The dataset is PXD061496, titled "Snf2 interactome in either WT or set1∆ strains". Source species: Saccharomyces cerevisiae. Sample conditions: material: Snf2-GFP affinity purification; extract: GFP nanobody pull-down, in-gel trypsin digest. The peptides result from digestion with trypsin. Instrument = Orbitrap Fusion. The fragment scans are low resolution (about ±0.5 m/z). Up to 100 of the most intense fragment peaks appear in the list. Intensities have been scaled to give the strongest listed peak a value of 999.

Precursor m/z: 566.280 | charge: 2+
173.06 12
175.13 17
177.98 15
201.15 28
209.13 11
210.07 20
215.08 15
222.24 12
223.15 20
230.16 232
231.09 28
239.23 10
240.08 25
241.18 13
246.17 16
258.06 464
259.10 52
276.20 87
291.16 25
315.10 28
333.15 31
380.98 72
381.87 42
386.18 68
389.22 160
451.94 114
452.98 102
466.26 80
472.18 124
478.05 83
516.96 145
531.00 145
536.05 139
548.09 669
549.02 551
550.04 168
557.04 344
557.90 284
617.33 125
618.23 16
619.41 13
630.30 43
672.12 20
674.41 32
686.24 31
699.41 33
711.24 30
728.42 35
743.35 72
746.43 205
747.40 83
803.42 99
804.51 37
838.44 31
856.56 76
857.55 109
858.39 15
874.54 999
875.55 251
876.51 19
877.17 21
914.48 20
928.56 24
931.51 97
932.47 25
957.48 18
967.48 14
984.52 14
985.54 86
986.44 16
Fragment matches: no assignments
Sequence: no reliable match
Precursor neutral mass: 1130.545 Da